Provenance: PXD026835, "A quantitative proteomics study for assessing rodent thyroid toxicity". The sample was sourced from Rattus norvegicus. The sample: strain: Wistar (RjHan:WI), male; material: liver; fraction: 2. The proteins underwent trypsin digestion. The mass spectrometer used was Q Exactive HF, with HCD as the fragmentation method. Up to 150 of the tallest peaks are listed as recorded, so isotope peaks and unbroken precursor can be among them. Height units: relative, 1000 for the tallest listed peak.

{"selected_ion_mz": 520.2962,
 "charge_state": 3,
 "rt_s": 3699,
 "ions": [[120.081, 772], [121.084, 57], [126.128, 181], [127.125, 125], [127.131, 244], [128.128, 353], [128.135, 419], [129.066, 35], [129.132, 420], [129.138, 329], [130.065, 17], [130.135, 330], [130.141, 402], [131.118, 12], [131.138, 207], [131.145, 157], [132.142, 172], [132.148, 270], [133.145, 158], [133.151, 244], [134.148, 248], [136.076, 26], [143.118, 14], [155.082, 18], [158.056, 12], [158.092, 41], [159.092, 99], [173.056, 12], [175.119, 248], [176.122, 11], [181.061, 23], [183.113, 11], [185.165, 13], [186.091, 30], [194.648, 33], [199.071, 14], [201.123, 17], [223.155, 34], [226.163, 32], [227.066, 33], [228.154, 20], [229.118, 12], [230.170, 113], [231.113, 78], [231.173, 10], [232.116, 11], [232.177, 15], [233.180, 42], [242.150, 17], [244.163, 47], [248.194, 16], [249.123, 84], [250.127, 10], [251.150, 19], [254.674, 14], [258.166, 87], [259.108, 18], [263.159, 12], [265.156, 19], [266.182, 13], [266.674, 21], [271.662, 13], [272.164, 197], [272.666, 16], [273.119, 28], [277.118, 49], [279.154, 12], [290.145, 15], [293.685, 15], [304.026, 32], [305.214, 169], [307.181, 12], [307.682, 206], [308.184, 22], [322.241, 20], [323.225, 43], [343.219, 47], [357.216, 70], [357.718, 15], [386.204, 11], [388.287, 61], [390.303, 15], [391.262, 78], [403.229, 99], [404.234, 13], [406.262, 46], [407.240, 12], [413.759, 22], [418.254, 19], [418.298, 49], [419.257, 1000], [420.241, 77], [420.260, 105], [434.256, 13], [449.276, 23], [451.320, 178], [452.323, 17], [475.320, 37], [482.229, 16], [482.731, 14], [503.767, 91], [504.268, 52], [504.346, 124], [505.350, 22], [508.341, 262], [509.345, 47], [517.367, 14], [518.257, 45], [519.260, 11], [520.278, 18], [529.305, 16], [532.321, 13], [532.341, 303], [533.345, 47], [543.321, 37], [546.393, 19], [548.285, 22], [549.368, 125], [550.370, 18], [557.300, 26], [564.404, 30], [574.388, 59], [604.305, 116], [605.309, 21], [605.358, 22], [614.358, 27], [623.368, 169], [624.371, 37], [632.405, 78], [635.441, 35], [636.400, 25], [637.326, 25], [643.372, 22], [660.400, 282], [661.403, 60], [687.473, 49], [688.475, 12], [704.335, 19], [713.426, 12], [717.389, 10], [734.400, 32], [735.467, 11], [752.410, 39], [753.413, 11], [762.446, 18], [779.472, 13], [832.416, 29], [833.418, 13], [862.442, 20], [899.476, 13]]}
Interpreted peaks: 451.320 is y1 +K[+304.2071], 226.163 is y1^2+, 508.341 is y2 +G, 254.674 is y2^2+, 623.368 is y3 +D, 752.410 is y4 +E, 899.476 is y5 +F, 419.257 is b1 +[+304.2071]-N, 532.341 is b2 +L, 660.400 is b3 +Q, 605.358 is y3-18, 734.400 is y4-18, 643.372 is b3-17, 391.262 is a1, 504.346 is a2, 632.405 is a3, 173.056 is internal DG, 242.150 is internal LQ, 249.123 is internal FE-28, 259.108 is internal FE-18, 277.118 is internal FE, 518.257 is internal LQFE, 120.081 is imm(F), 305.214 is cleaved tag, 126.128 is tag reporter, 127.125 is tag reporter, 127.131 is tag reporter, 128.128 is tag reporter, 128.135 is tag reporter, 129.132 is tag reporter, 129.138 is tag reporter, 130.135 is tag reporter, 130.141 is tag reporter, 131.138 is tag reporter, 131.145 is tag reporter, 132.142 is tag reporter, 132.148 is tag reporter, 133.145 is tag reporter, 133.151 is tag reporter, 134.148 is tag reporter, 121.084 is imm(F) isotope, 250.127 is internal FE-28 isotope, 420.260 is b1 isotope, 452.323 is y1 isotope, 505.350 is a2 isotope, 509.345 is y2 isotope, 519.260 is internal LQFE isotope, 533.345 is b2 isotope, 624.371 is y3 isotope, 661.403 is b3 isotope, 753.413 is y4 isotope
Assignment: [+304.2071]-NLQFEDGK[+304.2071] (prob. 99%)
PTMs: a TMTpro tag on the N-terminus and a TMTpro tag on K8; Monoisotopic mass: 1557.8648 Da; Error: +1.3 ppm; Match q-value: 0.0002; Measured neutral mass: 1557.867 Da